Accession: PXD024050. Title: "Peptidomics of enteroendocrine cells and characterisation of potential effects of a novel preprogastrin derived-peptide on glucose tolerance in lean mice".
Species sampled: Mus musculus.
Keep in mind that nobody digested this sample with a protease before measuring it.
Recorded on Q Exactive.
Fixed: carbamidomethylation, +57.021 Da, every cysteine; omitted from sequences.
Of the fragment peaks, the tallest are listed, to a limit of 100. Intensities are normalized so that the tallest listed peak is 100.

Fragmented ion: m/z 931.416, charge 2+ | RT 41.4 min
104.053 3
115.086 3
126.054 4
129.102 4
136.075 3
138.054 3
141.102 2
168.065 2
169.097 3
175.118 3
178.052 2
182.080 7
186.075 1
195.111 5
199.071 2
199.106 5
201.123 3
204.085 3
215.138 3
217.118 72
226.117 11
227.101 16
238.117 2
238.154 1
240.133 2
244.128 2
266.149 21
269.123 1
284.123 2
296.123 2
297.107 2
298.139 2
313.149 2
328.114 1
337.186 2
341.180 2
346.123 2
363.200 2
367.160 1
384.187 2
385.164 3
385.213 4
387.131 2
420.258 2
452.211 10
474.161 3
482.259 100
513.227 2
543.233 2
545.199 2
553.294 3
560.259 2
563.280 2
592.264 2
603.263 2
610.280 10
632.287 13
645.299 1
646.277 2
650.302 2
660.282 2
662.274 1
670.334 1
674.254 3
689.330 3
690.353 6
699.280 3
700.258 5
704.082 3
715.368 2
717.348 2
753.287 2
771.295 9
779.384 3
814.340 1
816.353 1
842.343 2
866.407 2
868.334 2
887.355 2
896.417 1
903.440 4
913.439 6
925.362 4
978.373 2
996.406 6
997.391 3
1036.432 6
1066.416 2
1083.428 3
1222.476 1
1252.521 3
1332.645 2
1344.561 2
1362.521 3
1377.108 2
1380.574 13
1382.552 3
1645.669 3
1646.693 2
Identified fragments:
| m/z | ion |
|---|---|
| 217.118 | y2 |
| 385.213 | y4 |
| 482.259 | y5 |
| 553.294 | y6 |
| 779.384 | y8 |
| 385.164 | b4 |
| 610.280 | b6 |
| 996.406 | b9 |
| 1083.428 | b10 |
| 1380.574 | b13 |
| 199.106 | y2-H2O |
| 238.117 | b3-H2O |
| 367.160 | b4-H2O |
| 592.264 | b6-H2O |
| 689.330 | b7-H2O |
| 1066.416 | b10-NH3 |
| 141.102 | int. AP-CO |
| 169.097 | int. AP |
| 195.111 | int. PP |
| 226.117 | int. PQ |
| 227.101 | int. PE |
| 266.149 | int. APP |
| 298.139 | int. PEA |
| 337.186 | int. APPA |
| 363.200 | int. PPAP |
| 387.131 | int. PEC |
| 452.211 | int. PEPQ |
| 474.161 | int. PECS |
| 563.280 | int. PEAPPA |
| 700.258 | int. PECSPE |
Best match: ASPEPQPECSPEAPPAPT 90%
Modified residues: only the fixed ones | Monoisotopic mass: 1860.8200 Da | Share of listed intensity explained: 64% | Cleavages seen: 8 of 17 | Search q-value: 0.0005 | Taxon: Mus musculus | Neutral mass: 1860.817 Da